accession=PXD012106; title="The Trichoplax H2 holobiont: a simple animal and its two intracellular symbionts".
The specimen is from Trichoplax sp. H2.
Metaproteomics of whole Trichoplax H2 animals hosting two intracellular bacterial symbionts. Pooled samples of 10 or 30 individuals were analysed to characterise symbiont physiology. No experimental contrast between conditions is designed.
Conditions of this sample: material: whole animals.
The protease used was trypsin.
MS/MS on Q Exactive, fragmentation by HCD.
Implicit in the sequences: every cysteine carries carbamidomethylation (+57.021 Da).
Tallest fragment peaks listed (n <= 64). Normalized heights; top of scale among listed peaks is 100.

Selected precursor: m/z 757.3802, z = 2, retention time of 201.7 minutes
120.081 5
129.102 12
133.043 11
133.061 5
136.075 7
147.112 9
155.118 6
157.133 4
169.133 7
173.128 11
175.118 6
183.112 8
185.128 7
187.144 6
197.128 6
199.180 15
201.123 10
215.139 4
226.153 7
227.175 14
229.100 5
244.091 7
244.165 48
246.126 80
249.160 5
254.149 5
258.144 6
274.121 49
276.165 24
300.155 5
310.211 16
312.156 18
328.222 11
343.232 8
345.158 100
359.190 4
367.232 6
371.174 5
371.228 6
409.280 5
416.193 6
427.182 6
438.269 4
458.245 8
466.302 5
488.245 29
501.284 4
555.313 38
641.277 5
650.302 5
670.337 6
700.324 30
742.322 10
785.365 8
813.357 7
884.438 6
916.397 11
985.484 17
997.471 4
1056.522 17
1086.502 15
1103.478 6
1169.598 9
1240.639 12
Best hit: CLALATVDDPVDPK [high, 99%]
Formula: C65H108N16O23S | Theoretical neutral mass: 1512.7494 Da | Mass error: -2.3 ppm | Intensity explained: 60% | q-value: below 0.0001 | Protein: Calcium-transporting ATPase (TRIADDRAFT_28963, B3S4L8) | Neutral mass: 1512.746 Da | Order not fixed by the main ion series: C1-L2, P10-V11
Fragment matches:
m/z 147.112: y1
m/z 244.165: y2
m/z 359.190: y3
m/z 555.313: y5
m/z 670.337: y6
m/z 785.365: y7
m/z 884.438: y8
m/z 985.484: y9
m/z 1169.598: y11
m/z 1240.639: y12
m/z 274.121: b2
m/z 345.158: b3
m/z 458.245: b4
m/z 129.102: y1-H2O
m/z 226.153: y2-H2O
m/z 133.043: a1
m/z 246.126: a2
m/z 157.133: int(LA-CO)
m/z 169.133: int(PV-CO)
m/z 173.128: int(TV-CO)
m/z 183.112: int(TV-H2O)
m/z 185.128: int(LA)
m/z 197.128: int(PV)
m/z 201.123: int(TV)
m/z 312.156: int(DPV)
m/z 427.182: int(VDDP)